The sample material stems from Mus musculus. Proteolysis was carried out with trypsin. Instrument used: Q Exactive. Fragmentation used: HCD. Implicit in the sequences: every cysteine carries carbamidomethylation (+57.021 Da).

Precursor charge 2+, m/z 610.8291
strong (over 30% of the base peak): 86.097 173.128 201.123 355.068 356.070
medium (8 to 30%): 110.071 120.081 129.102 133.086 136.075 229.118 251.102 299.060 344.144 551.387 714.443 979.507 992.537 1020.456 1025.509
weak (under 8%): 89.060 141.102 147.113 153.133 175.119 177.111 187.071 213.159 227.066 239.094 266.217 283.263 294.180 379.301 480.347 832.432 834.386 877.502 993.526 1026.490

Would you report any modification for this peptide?
Yes, it carries a heavy SILAC label on K10.

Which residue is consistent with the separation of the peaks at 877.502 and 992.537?
A difference of 115.035 is observed; it matches aspartate (D), residue mass 115.027.

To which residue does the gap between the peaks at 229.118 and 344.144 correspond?
Observed difference: 115.026. Matching residue: aspartate (D). Residue mass: 115.027.

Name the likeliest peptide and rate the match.
DLDYYATLLK(+6.02)
Est. probability: 99%

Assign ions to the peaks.
L/I immonium 86.097
Y immonium 136.075
y1 153.133
a2 201.123
b2 229.118
y2 266.217
b3 344.144
y3 379.301
y4 480.347
y5 551.387
y6 714.443
y7 877.502
y8 992.537

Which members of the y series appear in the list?
y1, y2, y3, y4, y5, y6, y7 and y8.

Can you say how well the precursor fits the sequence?
The deviation from the calculated m/z of 610.8289 is +0.4 ppm.